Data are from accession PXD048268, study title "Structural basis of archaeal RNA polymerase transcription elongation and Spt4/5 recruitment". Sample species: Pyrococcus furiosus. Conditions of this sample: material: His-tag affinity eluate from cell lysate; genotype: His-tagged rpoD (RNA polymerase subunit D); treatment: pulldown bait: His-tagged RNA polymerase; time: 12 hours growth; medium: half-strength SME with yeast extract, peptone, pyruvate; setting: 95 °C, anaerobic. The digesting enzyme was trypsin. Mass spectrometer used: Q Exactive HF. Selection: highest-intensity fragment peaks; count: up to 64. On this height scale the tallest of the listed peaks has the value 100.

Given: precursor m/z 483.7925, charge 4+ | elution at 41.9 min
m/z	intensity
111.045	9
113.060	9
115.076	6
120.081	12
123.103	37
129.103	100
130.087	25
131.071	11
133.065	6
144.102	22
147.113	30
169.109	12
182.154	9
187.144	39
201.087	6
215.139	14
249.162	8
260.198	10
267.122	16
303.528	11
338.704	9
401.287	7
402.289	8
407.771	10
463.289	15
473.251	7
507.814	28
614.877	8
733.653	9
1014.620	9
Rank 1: LGEKYITIAEAKELLLK
Certainty: good
Error: +3.4 ppm
Bond coverage: 6 of 16
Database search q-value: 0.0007
Taxon: Pyrococcus furiosus
Stretches of unproven order: L1-I6, T7-I8, A9-E10, A11-L14
Fragment assignments:
* 129.103 = y1-H2O
* 187.144 = y3^2+
* 147.113 = y1
* 507.814 = y9^2+
* 130.087 = y1-NH3
* 463.289 = y8-H2O^2+
* 407.771 = y7^2+
* 260.198 = y2
* 1014.620 = y9
* 614.877 = y11^2+